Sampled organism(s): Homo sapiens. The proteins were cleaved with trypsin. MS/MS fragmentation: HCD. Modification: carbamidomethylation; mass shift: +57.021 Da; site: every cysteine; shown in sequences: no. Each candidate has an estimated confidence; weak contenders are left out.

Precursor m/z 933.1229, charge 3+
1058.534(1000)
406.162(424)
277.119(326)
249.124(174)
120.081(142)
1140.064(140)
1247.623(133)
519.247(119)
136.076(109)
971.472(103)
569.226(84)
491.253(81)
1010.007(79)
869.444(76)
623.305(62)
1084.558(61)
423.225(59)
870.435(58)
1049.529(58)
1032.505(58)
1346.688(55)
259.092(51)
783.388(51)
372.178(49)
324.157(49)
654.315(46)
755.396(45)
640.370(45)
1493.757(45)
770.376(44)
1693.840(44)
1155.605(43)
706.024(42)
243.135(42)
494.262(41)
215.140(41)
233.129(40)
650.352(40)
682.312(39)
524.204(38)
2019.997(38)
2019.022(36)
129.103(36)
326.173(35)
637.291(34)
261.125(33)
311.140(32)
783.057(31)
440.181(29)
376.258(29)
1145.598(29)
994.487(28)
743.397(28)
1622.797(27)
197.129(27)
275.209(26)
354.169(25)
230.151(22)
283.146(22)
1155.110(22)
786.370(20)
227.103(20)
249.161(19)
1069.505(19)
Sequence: FEEIYPPEVAEFVYITDDTYTKK
Assignment confidence: 99%
Mods: none; Elemental formula: C132H189N25O42; Theoretical neutral mass: 2796.3422 Da; Error: +1.7 ppm; Matched intensity: 82%; Organism: Homo sapiens; Observed mass: 2796.347 Da
Matched peaks:
- imm F, 120.08
- y1-18, 129.10
- imm Y, 136.08
- internal IT-18, 197.13
- internal IT, 215.14
- internal PE, 227.10
- internal TK, 230.15
- internal YP-28, 233.13
- internal EI, 243.14
- a2, 249.12
- internal EE, 259.09
- internal YP, 261.13
- y2, 275.21
- b2, 277.12
- internal PPE, 324.16
- internal PEV, 326.17
- internal EEI-18, 354.17
- internal EEI, 372.18
- y3, 376.26
- b3, 406.16
- internal PPEV, 423.23
- a4, 491.25
- internal TYTK, 494.26
- b4, 519.25
- internal PPEVAE, 623.31
- y5, 640.37
- a5, 654.32
- b5, 682.31
- y6, 755.40
- y8, 971.47
- y17^2, 1010.01
- y18-18^2, 1049.53
- y18^2, 1058.53
- y9, 1084.56
- y19^2, 1140.06
- y10, 1247.62
- y11, 1346.69
- y12, 1493.76
- y13, 1622.80
- y14, 1693.84
- y17, 2019.02